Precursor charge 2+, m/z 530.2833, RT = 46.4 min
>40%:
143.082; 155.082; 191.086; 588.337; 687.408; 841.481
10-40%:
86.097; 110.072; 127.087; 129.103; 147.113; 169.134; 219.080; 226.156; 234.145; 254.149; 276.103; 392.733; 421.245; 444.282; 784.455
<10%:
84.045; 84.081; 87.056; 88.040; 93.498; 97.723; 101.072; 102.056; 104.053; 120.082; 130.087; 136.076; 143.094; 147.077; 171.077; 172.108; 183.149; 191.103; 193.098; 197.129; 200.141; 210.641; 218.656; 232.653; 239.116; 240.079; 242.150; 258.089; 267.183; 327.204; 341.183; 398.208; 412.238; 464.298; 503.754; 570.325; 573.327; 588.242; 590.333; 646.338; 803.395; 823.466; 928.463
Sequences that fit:
- SMGPVGSPISK [99%]
PTMs: none
Chemical formula: C45H78N12O15S
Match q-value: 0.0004
Precursor neutral mass: 1058.552 Da
Peptide ends: one end was not made by the enzyme
Residues the ladder does not order: S1-M2, G6-S7, P8-I9
Peak identities: imm K-NH3 at 84.081, imm L/I at 86.097, imm M at 104.053, internal-GP-CO at 127.087, y1-H2O at 129.103, y1-NH3 at 130.087, y1 at 147.113, internal-GP at 155.082, internal-PV-CO at 169.134, a2 at 191.086, internal-PV at 197.129, b2 at 219.080, y2 at 234.145, internal-GPV at 254.149, b3-H2O at 258.089, b3 at 276.103, internal-PVGS at 341.183, y8++ at 392.733, y9-H2O++ at 412.238, y9++ at 421.245, y4 at 444.282, y6-H2O at 570.325, y6 at 588.337, y7 at 687.408, y8 at 784.455, y9-H2O at 823.466, y9 at 841.481

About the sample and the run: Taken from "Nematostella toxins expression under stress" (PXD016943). Derived from Nematostella vectensis. Proteins were cut into peptides with trypsin. Measured on Q Exactive (HCD).